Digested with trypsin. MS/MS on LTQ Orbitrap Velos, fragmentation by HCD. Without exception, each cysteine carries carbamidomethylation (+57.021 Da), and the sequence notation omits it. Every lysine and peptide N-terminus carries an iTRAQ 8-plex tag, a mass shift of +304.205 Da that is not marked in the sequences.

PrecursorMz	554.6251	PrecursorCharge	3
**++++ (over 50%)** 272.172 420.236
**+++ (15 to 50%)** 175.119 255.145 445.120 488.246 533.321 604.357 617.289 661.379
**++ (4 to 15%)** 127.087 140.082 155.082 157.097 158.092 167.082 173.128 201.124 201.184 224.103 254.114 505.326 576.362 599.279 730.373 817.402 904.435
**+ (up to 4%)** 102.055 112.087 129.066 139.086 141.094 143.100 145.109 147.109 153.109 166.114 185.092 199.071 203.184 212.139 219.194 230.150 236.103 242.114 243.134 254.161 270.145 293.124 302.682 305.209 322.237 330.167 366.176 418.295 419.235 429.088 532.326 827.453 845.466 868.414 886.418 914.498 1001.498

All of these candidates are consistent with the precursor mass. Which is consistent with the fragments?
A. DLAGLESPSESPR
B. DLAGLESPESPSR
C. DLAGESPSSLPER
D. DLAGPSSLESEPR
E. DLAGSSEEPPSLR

Selected: D, DLAGPSSLESEPR. Matched b and y ion counts: 8 for A, 6 for B, 6 for C, 13 for D and 7 for E.

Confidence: firm, 99%
Identified fragments: 420.236: b1, 272.172: y2, 533.321: b2, 661.379: b4, 255.145: y2-NH3, 604.357: b3, 617.289: y5, 175.119: y1, 488.246: y4, 505.326: a2, 904.435: y8, 127.087: internal-GP-CO, 817.402: y7, 730.373: y6, 173.128: internal-SL-CO, 157.097: internal-PS-CO, 155.082: internal-GP, 158.092: y1-NH3, 224.103: internal-GPS-H2O, 167.082: internal-PS-H2O, 599.279: y5-H2O, 576.362: a3, 201.124: internal-SL, 185.092: internal-PS, 827.453: b6-H2O, 102.055: Imm-E, 243.134: internal-LE, 305.209: cleaved tag, 914.498: b7-H2O, 330.167: internal-SLE, 112.087: Imm-R-NH3, 254.161: y2-H2O, 886.418: y8-H2O, 242.114: internal-GPS, 1001.498: y9, 129.066: internal-AG, 845.466: b6